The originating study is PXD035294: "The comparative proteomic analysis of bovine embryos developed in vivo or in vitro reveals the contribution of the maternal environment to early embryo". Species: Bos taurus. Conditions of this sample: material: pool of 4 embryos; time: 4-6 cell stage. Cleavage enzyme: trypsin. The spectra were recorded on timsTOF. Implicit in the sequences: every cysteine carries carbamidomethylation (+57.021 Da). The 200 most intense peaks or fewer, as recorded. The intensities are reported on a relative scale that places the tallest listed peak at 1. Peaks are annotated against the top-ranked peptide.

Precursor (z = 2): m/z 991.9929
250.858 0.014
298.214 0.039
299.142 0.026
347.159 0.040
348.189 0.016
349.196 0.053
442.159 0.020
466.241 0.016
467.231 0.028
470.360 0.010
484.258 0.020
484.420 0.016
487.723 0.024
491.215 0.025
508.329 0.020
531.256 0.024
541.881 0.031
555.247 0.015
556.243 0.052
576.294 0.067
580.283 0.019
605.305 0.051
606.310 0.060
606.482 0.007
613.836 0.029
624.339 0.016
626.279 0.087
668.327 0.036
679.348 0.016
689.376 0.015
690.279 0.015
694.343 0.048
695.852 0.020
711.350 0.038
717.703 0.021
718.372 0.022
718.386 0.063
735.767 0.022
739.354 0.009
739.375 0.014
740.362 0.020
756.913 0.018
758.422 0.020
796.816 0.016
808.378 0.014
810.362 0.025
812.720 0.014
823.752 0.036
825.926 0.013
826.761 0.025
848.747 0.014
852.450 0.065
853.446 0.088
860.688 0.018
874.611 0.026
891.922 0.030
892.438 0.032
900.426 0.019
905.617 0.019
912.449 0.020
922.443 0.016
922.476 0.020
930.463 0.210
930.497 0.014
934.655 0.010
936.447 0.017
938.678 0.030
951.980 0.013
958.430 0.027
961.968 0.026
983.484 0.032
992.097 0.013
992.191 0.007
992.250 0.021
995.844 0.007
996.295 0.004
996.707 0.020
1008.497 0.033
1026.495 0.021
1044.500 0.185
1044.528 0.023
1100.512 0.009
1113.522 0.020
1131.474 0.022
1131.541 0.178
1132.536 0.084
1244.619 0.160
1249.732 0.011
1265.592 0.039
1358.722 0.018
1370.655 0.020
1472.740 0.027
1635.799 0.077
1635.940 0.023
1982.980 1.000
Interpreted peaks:
y5	605.305
y6 +I	718.386
y8 +PD	930.463
y9 +N	1044.500
y10 +S	1131.541
y11 +I	1244.619
y12++ +L	679.348
y13 +D	1472.740
y14 +Y	1635.799
b3 +ALY	348.189
b5 +YD	626.279
b6 +L	739.375
b7 +I	852.450
b11	1265.592
y8-H2O	912.449
y9-H2O	1026.495
y10-H2O	1113.522
prec-NH3++	983.484
prec	1982.980
int(YYD)	442.159
y10 13C	1132.536
Suggested sequence: ALYYDLISNPDIHGTYK
Estimated confidence: 99%
Also possible: n/a
Modifications: none | Calculated monoisotopic mass: 1981.9785 Da | From protein: Pigment epithelium-derived factor (SERPINF1, Q95121)